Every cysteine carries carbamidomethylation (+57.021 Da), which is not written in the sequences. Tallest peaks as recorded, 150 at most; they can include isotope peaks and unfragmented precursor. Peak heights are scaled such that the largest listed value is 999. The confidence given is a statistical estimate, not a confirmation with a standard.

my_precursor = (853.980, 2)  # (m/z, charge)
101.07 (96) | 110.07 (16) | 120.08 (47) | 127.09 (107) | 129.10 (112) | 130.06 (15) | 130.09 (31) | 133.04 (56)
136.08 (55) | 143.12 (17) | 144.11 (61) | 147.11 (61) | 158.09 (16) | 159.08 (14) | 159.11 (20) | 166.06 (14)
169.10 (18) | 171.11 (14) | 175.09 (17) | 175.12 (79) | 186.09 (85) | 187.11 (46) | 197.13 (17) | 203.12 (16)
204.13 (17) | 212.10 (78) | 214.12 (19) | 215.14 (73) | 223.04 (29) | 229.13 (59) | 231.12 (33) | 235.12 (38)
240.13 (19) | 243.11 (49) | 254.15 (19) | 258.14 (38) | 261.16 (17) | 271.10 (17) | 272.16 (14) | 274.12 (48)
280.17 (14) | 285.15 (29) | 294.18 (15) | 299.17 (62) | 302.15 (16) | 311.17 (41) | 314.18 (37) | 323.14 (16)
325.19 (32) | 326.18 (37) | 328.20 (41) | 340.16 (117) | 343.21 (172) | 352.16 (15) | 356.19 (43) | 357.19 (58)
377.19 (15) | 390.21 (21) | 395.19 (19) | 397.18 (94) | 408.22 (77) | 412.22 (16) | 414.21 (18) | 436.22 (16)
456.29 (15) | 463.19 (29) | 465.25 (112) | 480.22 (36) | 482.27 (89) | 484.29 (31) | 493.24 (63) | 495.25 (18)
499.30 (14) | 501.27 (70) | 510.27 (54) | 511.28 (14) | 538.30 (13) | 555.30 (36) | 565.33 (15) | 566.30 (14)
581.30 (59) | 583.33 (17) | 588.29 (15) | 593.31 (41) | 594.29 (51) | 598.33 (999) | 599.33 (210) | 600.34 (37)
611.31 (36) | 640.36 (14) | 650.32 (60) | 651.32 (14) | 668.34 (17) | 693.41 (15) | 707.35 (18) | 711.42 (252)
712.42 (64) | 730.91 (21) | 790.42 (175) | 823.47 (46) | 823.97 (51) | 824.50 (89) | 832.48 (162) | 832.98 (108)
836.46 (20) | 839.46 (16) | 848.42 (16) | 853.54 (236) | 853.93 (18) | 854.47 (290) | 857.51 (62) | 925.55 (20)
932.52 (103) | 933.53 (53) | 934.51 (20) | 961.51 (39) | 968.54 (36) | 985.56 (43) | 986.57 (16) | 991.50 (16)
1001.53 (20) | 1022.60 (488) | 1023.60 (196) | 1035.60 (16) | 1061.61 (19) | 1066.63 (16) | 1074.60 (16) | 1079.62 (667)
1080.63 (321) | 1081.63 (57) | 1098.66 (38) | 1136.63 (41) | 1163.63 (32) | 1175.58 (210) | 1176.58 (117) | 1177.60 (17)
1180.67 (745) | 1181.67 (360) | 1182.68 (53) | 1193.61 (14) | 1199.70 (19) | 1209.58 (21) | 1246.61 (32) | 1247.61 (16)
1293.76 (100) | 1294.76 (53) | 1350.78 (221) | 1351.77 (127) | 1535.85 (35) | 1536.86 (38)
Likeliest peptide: [Carbamyl]-KGQGLTGPTLLPGTPAR
Conf.: confident
PTMs: carbamylation on the N-terminus; Elemental formula: C74H127N23O23; Calculated monoisotopic mass: 1705.9475 Da; Explained intensity: 61%; Backbone bonds with an ion: 13 of 16; Taxon: Homo sapiens; Stretches of unproven order: P12-T14, P15-A16
Peak annotations:
175.12 → y(1)
343.21 → y(3)
598.33 → y(6)
711.42 → y(7)
824.50 → y(8)
925.55 → y(9)
1022.60 → y(10)
1079.62 → y(11)
1180.67 → y(12)
1293.76 → y(13)
1350.78 → y(14)
1535.85 → y(16)
229.13 → b(2)
357.19 → b(3)
414.21 → b(4)
158.09 → y(1)-NH3
326.18 → y(3)-NH3
581.30 → y(6)-NH3
693.41 → y(7)-H2O
1061.61 → y(11)-H2O
1163.63 → y(12)-NH3
730.91 → y(15)-H2O 2+
212.10 → b(2)-NH3
340.16 → b(3)-NH3
397.18 → b(4)-NH3
510.27 → b(5)-NH3
611.31 → b(6)-NH3
144.11 → a(1)
143.12 → int(GL-CO)
159.08 → int(TG)
169.10 → int(PA)
171.11 → int(GL)
186.09 → int(GQ)
197.13 → int(LT-H2O)
215.14 → int(LT)
243.11 → int(GQG)
254.15 → int(GLT-H2O)
272.16 → int(GLT)
299.17 → int(QGL)
356.19 → int(GQGL)
101.07 → Q immonium
599.33 → y(6) isotope
600.34 → y(6) 2nd isotope
712.42 → y(7) isotope
1023.60 → y(10) isotope
1080.63 → y(11) isotope
1081.63 → y(11) 2nd isotope
1181.67 → y(12) isotope
1182.68 → y(12) 2nd isotope
1294.76 → y(13) isotope
1351.77 → y(14) isotope
1536.86 → y(16) isotope

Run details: The sample material stems from Homo sapiens. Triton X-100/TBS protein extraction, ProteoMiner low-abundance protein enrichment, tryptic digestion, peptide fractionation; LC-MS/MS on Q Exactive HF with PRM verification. The sample: material: liver tissue; method: LC-MS/MS, Q Exactive HF. The protease used was trypsin. Acquired with HCD fragmentation.